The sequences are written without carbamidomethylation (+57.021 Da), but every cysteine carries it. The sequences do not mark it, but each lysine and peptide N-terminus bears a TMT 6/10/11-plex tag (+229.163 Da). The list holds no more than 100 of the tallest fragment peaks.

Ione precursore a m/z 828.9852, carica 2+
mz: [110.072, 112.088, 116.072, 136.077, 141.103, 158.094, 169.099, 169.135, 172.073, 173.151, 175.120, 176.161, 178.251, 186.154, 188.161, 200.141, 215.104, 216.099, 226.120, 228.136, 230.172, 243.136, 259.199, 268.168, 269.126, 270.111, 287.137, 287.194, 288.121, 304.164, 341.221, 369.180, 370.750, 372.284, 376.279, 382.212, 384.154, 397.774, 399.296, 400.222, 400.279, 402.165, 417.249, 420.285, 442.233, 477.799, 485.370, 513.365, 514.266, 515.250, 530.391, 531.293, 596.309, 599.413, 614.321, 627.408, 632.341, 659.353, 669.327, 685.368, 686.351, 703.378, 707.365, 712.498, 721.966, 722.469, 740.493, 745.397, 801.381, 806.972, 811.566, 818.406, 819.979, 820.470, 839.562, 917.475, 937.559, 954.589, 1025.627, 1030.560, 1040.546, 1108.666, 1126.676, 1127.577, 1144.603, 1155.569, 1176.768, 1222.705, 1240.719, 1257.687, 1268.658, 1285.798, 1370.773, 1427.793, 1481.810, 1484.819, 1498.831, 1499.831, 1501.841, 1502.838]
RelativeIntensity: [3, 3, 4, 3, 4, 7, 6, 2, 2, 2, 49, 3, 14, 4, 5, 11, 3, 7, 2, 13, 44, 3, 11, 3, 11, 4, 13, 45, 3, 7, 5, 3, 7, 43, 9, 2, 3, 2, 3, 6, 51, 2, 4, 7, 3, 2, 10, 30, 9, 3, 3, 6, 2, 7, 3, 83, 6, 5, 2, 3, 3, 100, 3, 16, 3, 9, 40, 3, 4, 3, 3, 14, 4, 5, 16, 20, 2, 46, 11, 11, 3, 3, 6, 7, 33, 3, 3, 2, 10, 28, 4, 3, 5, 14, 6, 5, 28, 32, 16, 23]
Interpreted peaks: 175.120 y1 +R; 304.164 y2 +E; 417.249 y3 +I; 531.293 y4 +N; 632.341 y5 +T; 703.378 y6 +A; 818.406 y7 +D; 917.475 y8 +V; 1030.560 y9 +I; 1144.603 y10 +N; 1257.687 y11 +I; 1370.773 y12 +I; 287.194 b1 +G; 400.279 b2 +I; 513.365 b3 +I; 627.408 b4 +N; 740.493 b5 +I; 839.562 b6 +V; 954.589 b7 +D; 1025.627 b8 +A; 1126.676 b9 +T; 1240.719 b10 +N; 158.094 y1-NH3; 287.137 y2-NH3; 400.222 y3-NH3; 514.266 y4-NH3; 685.368 y6-H2O; 686.351 y6-NH3; 801.381 y7-NH3; 1127.577 y10-NH3; 937.559 b7-NH3; 1108.666 b9-H2O; 1222.705 b10-H2O; 259.199 a1; 372.284 a2; 485.370 a3; 599.413 a4; 712.498 a5; 811.566 a6; 819.979 parent-H2O++; 820.470 parent-NH3++; 200.141 int IN-CO; 215.104 int VD; 216.099 int TN; 228.136 int IN; 243.136 int IE; 270.111 int DAT-H2O; 288.121 int DAT; 341.221 int IIN; 402.165 int DATN; 442.233 int NIVD; 112.088 immonium R-NH3; 230.172 cleaved tag
Possible sequences:
1. GIINIVDATNIER	99%
Modified residues: only the fixed ones
Elemental formula: C69[13C]4H126N19[15N]O23
Calculated monoisotopic mass: 1655.9409 Da
Precursor mass error: +9.0 ppm
Backbone bonds with an ion: 12 of 12
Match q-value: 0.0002
Protein: Ferrous iron transport protein B (Dhaf_0292, B8G0U1)
Protein positions: 195-207
Organism: Desulfitobacterium hafniense
Neutral mass: 1655.956 Da

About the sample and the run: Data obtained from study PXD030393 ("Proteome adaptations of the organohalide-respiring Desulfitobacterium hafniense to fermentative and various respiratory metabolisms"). The sample comes from Desulfitobacterium hafniense DCB-2. Conditions of this sample: strain: DCB-2; material: cells; extract: OFF-Gel peptide fraction; fraction: 02. The enzyme used for digestion was trypsin. MS/MS on Orbitrap Fusion Lumos, fragmentation by HCD.